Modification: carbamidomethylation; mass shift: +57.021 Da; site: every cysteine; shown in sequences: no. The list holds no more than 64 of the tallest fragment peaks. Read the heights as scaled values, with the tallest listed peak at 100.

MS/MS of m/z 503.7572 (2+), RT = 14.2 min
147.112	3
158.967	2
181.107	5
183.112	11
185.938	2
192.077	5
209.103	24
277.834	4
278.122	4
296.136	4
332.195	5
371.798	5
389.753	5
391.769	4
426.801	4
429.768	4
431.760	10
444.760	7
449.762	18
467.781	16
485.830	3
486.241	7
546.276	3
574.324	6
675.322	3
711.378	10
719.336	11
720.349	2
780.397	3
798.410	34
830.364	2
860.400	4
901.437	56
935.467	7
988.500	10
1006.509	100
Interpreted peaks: y1 +K = 147.112, y4 +GGA = 332.195, y6 +IE = 574.324, y7 +H = 711.378, y8 +S = 798.410, y9 +H = 935.467, b2 +AH = 209.103, b3 +S = 296.136, b5 +HI = 546.276, b6 +E = 675.322, b9 +GGA = 860.400, y8-18 = 780.397, b3-18 = 278.122, a2 = 181.107, prec = 1006.509
Proposed sequence: AHSHIEGGAK (confident)
PTMs: none; Formula: C42H67N15O14; Calculated monoisotopic mass: 1005.4992 Da; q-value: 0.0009; Observed mass: 1005.500 Da; Residues whose order the peaks leave open: G7-A9

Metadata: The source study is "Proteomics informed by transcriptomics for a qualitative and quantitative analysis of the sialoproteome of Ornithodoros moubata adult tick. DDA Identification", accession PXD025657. This sample is of Ornithodoros moubata origin. Saliva of adult Ornithodoros moubata ticks was analysed separately for females and males to characterise the salivary proteome. Three biological replicate saliva pools per sex were run by label-free DDA LC-MS/MS. Recorded for this sample: material: saliva; time: adult. Proteolytic enzyme: trypsin. The instrument was TripleTOF 6600.